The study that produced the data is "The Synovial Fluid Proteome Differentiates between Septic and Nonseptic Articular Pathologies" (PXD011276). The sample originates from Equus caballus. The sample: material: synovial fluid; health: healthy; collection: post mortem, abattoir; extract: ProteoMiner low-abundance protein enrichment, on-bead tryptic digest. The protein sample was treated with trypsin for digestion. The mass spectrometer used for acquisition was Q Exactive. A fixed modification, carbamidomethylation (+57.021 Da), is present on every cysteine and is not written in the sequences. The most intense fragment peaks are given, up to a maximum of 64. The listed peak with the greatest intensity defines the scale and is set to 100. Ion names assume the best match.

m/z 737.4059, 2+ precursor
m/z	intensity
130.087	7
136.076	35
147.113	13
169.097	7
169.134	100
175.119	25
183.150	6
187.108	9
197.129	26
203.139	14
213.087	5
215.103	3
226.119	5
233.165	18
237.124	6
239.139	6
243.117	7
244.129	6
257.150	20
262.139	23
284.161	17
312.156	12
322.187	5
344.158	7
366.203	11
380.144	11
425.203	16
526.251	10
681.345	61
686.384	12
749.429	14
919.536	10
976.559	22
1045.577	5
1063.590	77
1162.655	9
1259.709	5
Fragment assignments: 175.119: y1, 187.108: a2, 215.103: b2, 226.119: int VSG-H2O, 244.129: int VSG, 284.161: a3, 312.156: b3, 322.187: y2, 749.429: y6, 919.536: y8, 976.559: y9, 1045.577: y10-H2O, 1063.590: y10, 1162.655: y11, 1259.709: y12
Proposed sequence: VDPVSGGLSNLLFR - 99%
Modifications: none
Elemental formula: C66H108N18O20
Calculated monoisotopic mass: 1472.7987 Da
Precursor error: -1.0 ppm
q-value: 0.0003
Protein's organism: Equus caballus
Precursor neutral mass: 1472.797 Da
Order taken from the database: V1-D2, G7-L8, S9-L12